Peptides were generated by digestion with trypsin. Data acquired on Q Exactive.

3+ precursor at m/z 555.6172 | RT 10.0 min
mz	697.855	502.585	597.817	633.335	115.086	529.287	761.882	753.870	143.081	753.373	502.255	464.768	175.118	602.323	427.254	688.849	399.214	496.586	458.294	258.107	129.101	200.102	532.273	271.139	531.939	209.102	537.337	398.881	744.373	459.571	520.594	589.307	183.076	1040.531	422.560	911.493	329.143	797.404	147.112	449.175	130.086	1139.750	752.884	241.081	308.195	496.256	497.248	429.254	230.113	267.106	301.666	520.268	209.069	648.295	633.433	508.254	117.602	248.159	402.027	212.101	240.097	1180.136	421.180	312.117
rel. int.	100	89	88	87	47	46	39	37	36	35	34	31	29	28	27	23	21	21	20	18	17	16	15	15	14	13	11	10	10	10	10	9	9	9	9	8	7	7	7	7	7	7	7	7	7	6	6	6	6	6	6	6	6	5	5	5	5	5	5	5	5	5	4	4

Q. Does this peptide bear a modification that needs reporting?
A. None to report.

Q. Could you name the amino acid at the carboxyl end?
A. That is arginine (R).

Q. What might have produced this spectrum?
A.
- AAQEAHEAVRPTSAAR (confident)

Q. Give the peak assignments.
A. 697.855 is y13^2+, 597.817 is y11^2+, 633.335 is y12^2+, 115.086 is a2, 529.287 is y10^2+, 761.882 is y14^2+, 753.870 is y14-NH3^2+ isotope, 143.081 is b2, 753.373 is y14-NH3^2+, 464.768 is y9^2+, 175.118 is y1, 602.323 is y6, 688.849 is y13-H2O^2+, 258.107 is internal QE, 200.102 is internal AQ, 532.273 is y15^3+ isotope, 271.139 is b3, 531.939 is y15^3+, 209.102 is internal AH, 589.307 is y11-NH3^2+, 911.493 is y9-NH3, 329.143 is internal AQE, 797.404 is y15^2+, 752.884 is y14-H2O^2+, 429.254 is y8^2+, 230.113 is internal SAA, 267.106 is internal HE, 301.666 is y6^2+, 212.101 is internal SAA-H2O, 240.097 is internal QE-H2O